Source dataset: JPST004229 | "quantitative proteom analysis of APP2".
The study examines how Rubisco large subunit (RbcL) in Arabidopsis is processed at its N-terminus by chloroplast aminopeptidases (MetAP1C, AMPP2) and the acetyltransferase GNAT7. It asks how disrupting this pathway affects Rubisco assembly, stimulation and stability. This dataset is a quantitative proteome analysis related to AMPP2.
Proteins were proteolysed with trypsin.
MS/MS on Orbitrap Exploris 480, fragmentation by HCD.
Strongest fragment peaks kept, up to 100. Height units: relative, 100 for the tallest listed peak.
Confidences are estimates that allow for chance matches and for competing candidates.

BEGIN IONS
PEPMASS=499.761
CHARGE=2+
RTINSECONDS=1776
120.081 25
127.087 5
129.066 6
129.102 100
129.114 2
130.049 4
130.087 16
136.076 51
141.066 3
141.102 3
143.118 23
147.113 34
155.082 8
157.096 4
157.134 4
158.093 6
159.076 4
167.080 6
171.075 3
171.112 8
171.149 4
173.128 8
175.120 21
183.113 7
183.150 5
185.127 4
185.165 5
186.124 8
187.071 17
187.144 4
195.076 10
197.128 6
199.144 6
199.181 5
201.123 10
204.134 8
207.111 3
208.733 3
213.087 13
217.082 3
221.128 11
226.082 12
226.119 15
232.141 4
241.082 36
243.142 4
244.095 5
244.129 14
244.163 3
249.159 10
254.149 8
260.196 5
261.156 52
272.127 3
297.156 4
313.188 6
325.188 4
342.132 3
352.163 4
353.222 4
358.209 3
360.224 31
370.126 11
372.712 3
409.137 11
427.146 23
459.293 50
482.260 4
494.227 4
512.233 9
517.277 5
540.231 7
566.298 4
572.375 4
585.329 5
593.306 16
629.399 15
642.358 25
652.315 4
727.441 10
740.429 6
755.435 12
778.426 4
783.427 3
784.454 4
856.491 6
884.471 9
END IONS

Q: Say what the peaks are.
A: 147.113 y1; 261.156 y2; 360.224 y3; 459.293 y4; 572.375 y5; 629.399 y6; 241.082 b2; 370.126 b3; 427.146 b4; 540.231 b5; 129.102 y1-H2O; 130.087 y1-NH3; 244.129 y2-NH3; 740.429 y7-H2O; 409.137 b4-H2O; 213.087 a2; 342.132 a3; 512.233 a5; 313.188 internal VVN

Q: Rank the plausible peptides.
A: [Gln->pyro-Glu]-QEEGIVVNK
Posterior probability: 0.99

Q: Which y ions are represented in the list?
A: y1, y2, y3, y4, y5 and y6.

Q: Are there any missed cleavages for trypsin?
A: No missed sites.

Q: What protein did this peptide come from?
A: Ferredoxin--NADP reductase, leaf isozyme 1, chloroplastic (LFNR1, Q9FKW6), residues 69 to 77 (shared; other genes: 2).

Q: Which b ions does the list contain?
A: b2, b3, b4 and b5.